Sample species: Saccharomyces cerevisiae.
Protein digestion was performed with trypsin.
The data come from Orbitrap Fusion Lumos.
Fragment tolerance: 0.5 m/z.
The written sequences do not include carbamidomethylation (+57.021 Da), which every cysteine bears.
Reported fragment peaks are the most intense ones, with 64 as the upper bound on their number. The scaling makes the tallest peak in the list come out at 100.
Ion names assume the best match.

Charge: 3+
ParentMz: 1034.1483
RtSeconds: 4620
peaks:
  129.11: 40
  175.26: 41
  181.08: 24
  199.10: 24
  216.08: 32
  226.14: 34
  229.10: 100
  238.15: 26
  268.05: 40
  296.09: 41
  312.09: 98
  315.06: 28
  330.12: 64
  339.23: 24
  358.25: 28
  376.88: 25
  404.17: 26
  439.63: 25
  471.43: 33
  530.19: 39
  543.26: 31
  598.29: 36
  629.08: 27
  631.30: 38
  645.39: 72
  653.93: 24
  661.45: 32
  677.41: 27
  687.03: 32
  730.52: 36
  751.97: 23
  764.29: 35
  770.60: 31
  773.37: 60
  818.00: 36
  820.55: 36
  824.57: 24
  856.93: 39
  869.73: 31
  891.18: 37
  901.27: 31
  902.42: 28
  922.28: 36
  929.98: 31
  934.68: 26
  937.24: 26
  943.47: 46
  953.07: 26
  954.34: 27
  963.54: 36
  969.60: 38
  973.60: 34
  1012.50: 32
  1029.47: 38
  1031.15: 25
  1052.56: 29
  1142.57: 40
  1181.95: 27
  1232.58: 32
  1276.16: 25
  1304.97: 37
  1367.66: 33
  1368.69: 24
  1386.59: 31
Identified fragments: {"175.26": "y1 +R", "645.39": "y5", "773.37": "y6 +Q", "1029.47": "y8 +QQ", "1142.57": "y9 +L", "1367.66": "y11 +PQ", "1232.58": "y21 2+", "1276.16": "y22 2+ +S", "1304.97": "y23 2+ +G", "1386.59": "y24 2+ +Y", "229.10": "b2 +NN", "330.12": "b3 +T", "922.28": "b9", "312.09": "b3-H2O", "1368.69": "y11 iso1"}
Suggested sequence: NNTYGSGNNQNTFHPSPQLQQQPQNMR - very high, 99%
Calculated mass: 3099.3965 Da; Error: +8.6 ppm; Source protein: Protein SKG3 (SKG3, Q06315); Residues: 939-965; Species: Saccharomyces cerevisiae